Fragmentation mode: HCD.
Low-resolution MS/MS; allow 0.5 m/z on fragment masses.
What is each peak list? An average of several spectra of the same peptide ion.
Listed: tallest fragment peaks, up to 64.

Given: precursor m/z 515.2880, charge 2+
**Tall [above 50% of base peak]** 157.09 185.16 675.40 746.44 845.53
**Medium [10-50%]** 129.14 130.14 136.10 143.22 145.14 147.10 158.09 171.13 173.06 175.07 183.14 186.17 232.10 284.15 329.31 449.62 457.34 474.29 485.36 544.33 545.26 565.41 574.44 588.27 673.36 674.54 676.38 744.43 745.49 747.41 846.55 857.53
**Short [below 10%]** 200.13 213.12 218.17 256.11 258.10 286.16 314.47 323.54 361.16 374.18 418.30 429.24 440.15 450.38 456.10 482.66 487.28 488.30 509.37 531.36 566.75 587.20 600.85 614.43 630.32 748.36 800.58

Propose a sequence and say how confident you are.
AIVASNLEGR [99%]

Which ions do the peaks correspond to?
157.09 a2 or y1-H2O, 185.16 b2, 746.44 y7, 845.53 y8, 675.40 y6, 846.55 y8 iso1, 175.07 y1, 747.41 y7 iso1, 676.38 y6 iso1, 284.15 b3, 232.10 y2, 457.34 y4-NH3, 474.29 y4, 588.27 y5, 361.16 y3, 256.11 a3

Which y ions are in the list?
y1, y2, y3, y4, y5, y6, y7 and y8.

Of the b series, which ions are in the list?
b2 and b3.